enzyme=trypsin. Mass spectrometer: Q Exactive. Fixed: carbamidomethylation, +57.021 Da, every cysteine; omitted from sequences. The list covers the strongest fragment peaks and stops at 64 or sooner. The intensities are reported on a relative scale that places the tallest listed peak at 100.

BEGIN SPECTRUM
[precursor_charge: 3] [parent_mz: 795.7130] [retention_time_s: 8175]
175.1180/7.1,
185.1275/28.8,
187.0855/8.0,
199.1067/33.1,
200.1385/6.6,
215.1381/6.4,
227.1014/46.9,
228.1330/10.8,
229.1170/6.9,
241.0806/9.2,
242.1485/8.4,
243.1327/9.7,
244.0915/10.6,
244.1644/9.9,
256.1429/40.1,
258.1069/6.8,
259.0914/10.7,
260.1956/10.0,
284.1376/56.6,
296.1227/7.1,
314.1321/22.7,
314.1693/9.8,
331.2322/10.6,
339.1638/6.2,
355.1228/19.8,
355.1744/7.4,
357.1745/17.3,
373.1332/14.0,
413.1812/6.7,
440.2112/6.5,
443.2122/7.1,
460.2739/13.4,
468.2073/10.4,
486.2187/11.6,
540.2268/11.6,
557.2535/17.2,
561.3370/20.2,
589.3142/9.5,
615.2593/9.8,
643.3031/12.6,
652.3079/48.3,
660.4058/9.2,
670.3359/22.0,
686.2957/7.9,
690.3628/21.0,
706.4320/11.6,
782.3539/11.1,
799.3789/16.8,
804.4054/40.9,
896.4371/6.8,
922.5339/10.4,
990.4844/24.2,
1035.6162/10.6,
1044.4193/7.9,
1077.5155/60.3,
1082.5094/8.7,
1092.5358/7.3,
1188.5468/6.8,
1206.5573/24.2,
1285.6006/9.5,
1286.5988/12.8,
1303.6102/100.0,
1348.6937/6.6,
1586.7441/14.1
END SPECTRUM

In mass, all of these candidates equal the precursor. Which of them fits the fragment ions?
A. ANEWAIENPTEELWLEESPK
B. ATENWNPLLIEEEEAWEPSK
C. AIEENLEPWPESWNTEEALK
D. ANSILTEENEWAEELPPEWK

C, namely AIEENLEPWPESWNTEEALK. Matched b and y ions per candidate: 1 for A, 0 for B, 20 for C and 0 for D.

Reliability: confident, 99%
Interpreted peaks: y2 (260.1956); y3 (331.2322); y4 (460.2739); y5 (589.3142); y6 (690.3628); y7 (804.4054); y8 (990.4844); y9 (1077.5155); y10 (1206.5573); y11 (1303.6102); y11^2 (652.3079); y13 (1586.7441); b2 (185.1275); b3 (314.1693); b4 (443.2122); b5 (557.2535); b6 (670.3359); b7 (799.3789); b8 (896.4371); b9 (1082.5094); y10-18 (1188.5468); y11-18 (1285.6006); y11-18^2 (643.3031); b5-17 (540.2268); b7-17 (782.3539); internal-EP-28 (199.1067); internal-NL-28 (200.1385); internal-IE-28 (215.1381); internal-EP (227.1014); internal-NL (228.1330); internal-EE-18 (241.0806); internal-IE (243.1327); internal-EN (244.0915); internal-PW-28 (256.1429); internal-EE (259.0914); internal-PW (284.1376); internal-PES-18 (296.1227); internal-PES (314.1321); internal-ENL-18 (339.1638); internal-EEN-18 (355.1228); internal-ENL (357.1745); internal-EEN (373.1332); internal-EPW (413.1812); internal-IEEN (486.2187); y11-18 iso1 (1286.5988)